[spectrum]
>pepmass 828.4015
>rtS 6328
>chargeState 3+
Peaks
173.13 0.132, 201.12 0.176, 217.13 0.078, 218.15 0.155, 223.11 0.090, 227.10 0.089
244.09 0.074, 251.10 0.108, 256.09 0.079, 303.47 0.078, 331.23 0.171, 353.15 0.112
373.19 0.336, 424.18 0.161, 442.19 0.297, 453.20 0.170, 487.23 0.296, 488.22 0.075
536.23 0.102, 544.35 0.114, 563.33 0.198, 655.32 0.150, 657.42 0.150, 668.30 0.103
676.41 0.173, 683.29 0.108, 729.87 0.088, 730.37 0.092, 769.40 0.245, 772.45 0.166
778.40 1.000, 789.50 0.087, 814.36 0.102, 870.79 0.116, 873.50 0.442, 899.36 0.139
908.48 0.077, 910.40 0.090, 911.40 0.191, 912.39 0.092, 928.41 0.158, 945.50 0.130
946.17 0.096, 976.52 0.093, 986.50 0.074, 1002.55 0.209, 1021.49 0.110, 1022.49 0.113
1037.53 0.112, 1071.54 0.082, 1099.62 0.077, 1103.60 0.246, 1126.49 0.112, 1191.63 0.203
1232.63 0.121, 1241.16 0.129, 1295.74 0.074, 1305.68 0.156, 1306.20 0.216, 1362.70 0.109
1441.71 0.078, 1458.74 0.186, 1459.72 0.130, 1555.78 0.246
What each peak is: 218.15 y2 +AK, 331.23 y3 +L, 544.35 y5 +NV, 657.42 y6 +L, 772.45 y7 +D, 873.50 y8 +T, 1002.55 y9 +E, 1103.60 y10 +T, 1232.63 y11 +E, 1458.74 y13 +PE, 729.87 y13++, 1555.78 y14 +P, 778.40 y14++, 1021.49 y18++, 442.19 b5, 814.36 b8 +PFQ, 928.41 b9 +N, 201.12 y2-NH3, 1441.71 y13-NH3, 769.40 y14-H2O++, 256.09 b3-H2O, 353.15 b4-H2O, 424.18 b5-H2O, 668.30 b7-H2O, 910.40 b9-H2O, 911.40 b9-NH3, 227.10 internal PE, 373.19 internal PFQ, 453.20 internal PPEE, 487.23 internal PFQN, 655.32 internal PAPFQN
Suggested sequence: EGSPAPFQNPPEETETDLNVLAK
Match probability: 0.99
PTMs: none | Calculated monoisotopic mass: 2482.1864 Da | Explained intensity: 63% | Cleavages seen: 13 of 22 | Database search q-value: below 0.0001 | Neutral mass: 2482.183 Da | Residues whose order the peaks leave open: E1-A5, P6-Q8, P11-E12, N19-V20, A22-K23

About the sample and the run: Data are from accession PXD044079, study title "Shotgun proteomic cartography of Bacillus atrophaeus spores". The sample is from Bacillus atrophaeus ATCC 9372. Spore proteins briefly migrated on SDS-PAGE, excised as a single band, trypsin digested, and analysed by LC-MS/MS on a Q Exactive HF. The sample: strain: ATCC 9372; material: spores; extract: SDS-PAGE single band, trypsin digest. The proteins were cleaved with trypsin. Instrument of acquisition: Q Exactive HF.